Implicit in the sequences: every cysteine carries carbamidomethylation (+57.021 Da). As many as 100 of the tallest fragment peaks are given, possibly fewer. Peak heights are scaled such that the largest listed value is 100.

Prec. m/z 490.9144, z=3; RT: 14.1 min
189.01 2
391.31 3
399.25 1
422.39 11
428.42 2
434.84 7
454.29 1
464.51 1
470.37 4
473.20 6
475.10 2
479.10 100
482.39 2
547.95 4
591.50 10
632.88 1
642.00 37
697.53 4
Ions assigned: 642.00 y12++; 422.39 y12-H2O+++; 591.50 y11++; 434.84 y8++; 547.95 y10++; 391.31 y7++; 482.39 y9-H2O++; 399.25 y3
Rank 1: STTSLLSSSAHHSR [0.90]
Modified residues: none | Formula: C59H99N21O23 | Error: -0.6 ppm | Share of listed intensity explained: 38% | Bonds covered: 6 of 13 | Protein: Uncharacterized protein C17D1.05 (SPBC17D1.05, Q10203)

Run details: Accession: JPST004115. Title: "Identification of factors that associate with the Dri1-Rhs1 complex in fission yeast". Source species: Schizosaccharomyces pombe. Sample details: treatment: Dri1-Rhs1 complex pull-down. The proteins were cleaved with trypsin. Source instrument: LTQ Orbitrap. MS2 resolution: low (0.5 m/z tolerance).